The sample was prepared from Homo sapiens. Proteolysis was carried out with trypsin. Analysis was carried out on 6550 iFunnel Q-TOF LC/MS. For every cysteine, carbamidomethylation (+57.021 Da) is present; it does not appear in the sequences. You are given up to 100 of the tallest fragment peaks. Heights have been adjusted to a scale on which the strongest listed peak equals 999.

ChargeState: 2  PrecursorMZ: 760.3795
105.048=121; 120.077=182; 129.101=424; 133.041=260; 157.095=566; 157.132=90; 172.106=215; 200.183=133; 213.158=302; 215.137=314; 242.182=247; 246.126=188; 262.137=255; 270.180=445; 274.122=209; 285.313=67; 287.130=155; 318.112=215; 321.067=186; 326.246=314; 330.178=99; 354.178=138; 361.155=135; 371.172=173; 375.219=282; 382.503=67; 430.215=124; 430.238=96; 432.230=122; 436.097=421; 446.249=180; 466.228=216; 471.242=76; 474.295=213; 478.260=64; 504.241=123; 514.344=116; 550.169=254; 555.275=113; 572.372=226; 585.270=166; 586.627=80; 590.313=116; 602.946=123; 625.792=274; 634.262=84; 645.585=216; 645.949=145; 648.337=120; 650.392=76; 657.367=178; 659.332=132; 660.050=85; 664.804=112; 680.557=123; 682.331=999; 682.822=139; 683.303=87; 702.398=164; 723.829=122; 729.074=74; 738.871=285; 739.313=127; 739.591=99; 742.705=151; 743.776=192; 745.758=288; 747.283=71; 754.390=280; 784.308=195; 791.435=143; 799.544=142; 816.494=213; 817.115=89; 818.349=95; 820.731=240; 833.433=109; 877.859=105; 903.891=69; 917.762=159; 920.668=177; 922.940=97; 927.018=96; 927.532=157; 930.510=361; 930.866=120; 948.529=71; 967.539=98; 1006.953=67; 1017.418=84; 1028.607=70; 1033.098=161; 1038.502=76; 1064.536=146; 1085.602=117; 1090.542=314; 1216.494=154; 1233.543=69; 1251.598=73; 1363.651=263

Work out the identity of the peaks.
a1 = 129.101 | immonium C(cam) = 133.041 | b1 = 157.095 | a2 = 242.182 | y2 = 262.137 | b2 = 270.180 | y3 = 375.219 | b3 = 430.215 | y4 = 474.295 | y10²⁺ = 625.792 | y11²⁺ = 682.331 | y6 = 702.398 | b6 = 818.349 | y8 = 930.510 | y9 = 1090.542 | y10-NH3 = 1233.543 | y11 = 1363.651

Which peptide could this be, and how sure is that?
[Carbamyl]-LICCDILDVLDK
Certainty: high

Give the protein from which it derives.
14-3-3 protein epsilon (YWHAE, P62258), residues 95 to 106.